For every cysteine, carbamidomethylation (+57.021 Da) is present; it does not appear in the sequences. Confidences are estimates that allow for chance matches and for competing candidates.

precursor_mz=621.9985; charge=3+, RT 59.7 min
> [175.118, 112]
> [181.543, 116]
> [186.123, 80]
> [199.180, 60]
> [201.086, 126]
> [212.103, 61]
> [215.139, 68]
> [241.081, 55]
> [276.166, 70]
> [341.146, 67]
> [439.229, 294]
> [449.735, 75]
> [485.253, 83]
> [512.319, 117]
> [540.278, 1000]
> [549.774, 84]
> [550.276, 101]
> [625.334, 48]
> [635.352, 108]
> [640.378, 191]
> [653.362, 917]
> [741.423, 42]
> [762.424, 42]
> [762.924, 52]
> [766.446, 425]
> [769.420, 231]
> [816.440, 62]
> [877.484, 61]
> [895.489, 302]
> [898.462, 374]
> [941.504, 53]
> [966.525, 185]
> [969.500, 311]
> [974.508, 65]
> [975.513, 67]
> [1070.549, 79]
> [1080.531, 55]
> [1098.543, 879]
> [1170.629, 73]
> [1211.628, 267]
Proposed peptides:
1. LRLEQEEAELLTYTR, probability 99%
Mass error: -0.1 ppm
Bonds covered: 11 of 14
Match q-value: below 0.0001
Protein: E1A-binding protein p400 (EP400, Q96L91)
Location: 2211-2225
Stretches of unproven order: L1-E4
Peak annotations:
m/z 175.118: y1
m/z 201.086: int. EA
m/z 215.139: int. LT
m/z 276.166: y2
m/z 439.229: y3
m/z 449.735: b7(2+)
m/z 485.253: b8(2+)
m/z 512.319: b4
m/z 540.278: y4
m/z 549.774: b9(2+)
m/z 550.276: b9(2+) 13C
m/z 635.352: y5-18
m/z 640.378: b5
m/z 653.362: y5
m/z 741.423: a6
m/z 766.446: y6
m/z 769.420: b6
m/z 877.484: y7-18
m/z 895.489: y7
m/z 898.462: b7
m/z 941.504: a8
m/z 966.525: y8
m/z 969.500: b8
m/z 1070.549: a9
m/z 1080.531: b9-18
m/z 1098.543: b9
m/z 1211.628: b10

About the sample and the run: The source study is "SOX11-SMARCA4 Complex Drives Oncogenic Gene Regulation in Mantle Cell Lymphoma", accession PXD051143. The sample under study is from Homo sapiens. Sample conditions: strain: JVM2; material: nuclear protein extract; genotype: BioID2-SOX11 fusion; treatment: doxycycline 0.1 ug/mL and biotin 50 uM; time: 24 h; extract: streptavidin pull-down of biotinylated proteins. The digesting enzyme was trypsin. Instrument: Orbitrap Fusion Lumos (fragmentation by HCD).